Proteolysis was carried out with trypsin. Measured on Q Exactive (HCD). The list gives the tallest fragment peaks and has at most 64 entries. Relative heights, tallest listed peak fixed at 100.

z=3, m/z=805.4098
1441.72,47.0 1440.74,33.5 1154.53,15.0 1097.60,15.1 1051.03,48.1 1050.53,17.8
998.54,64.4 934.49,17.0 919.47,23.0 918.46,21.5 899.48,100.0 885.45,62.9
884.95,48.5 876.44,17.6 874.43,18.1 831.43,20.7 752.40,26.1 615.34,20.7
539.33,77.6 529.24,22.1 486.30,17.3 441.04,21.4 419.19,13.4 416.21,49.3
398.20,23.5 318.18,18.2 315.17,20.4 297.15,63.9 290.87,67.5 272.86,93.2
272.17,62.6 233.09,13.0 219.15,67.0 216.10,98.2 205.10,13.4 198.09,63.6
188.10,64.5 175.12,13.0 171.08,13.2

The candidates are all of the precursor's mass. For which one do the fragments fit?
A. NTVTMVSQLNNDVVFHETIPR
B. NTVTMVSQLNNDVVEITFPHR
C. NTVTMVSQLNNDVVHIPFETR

It's A: NTVTMVSQLNNDVVFHETIPR. Matched b and y fragment ions: 15 for A, 11 for B and 11 for C.

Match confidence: 99%
Fragment ions:
y1: 175.12
a2: 188.10
b2-H2O: 198.09
int(TM-CO): 205.10
b2: 216.10
int(TM): 233.09
y2: 272.17
b3-H2O: 297.15
b3: 315.17
b4-H2O: 398.20
b4: 416.21
int(TMVS): 419.19
y4: 486.30
b5-H2O: 529.24
y5: 615.34
y6: 752.40
y15-NH3^2+: 876.44
y15^2+: 884.95
y15^2+ 13C: 885.45
y7: 899.48
y16^2+: 934.49
y8: 998.54
y18^2+: 1050.53
y9: 1097.60
y12: 1440.74